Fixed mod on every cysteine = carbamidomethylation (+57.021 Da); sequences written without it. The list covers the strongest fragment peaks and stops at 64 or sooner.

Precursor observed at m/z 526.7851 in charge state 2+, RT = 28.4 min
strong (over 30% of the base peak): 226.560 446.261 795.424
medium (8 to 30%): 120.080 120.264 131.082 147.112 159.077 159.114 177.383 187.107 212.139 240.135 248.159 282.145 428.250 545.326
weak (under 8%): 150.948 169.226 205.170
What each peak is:
147.112  y1 +K
248.159  y2 +T
446.261  y4 +PT
545.326  y5 +V
795.424  y7 +SY
159.077  b2 +GT
428.250  y4-H2O
240.135  b3-H2O
131.082  a2
159.114  int. VS-CO
187.107  int. VS
Possible identities:
#1 GTVSYVPTTK - 0.99
Modifications: none; Elemental formula: C47H77N11O16; Backbone bonds with an ion: 6 of 9; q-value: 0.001; Order not shown by the fragments: G1-T2, S4-Y5, P7-T8

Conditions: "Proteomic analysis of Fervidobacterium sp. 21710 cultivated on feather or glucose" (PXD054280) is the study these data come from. The study asks which enzymes the thermophilic anaerobic bacterium Fervidobacterium sp. 21710 uses to degrade chicken feather keratin. Cells were grown with feather or glucose as sole carbon source, and both the cellular proteome and the exoproteome were analysed by label-free shotgun proteomics and compared between feather and glucose cultures. Proteins extracted by bead-beating, short SDS-PAGE migration, single band excised, cysteines alkylated, trypsin digestion; peptides analysed on Orbitrap Exploris 480 in data-dependent mode; spectral counting. Experimental condition: organism: Fervidobacterium sp; strain: DSM 21710; genome: CP126500. Peptides were produced with trypsin as the protease. Which instrument? Orbitrap Exploris 480.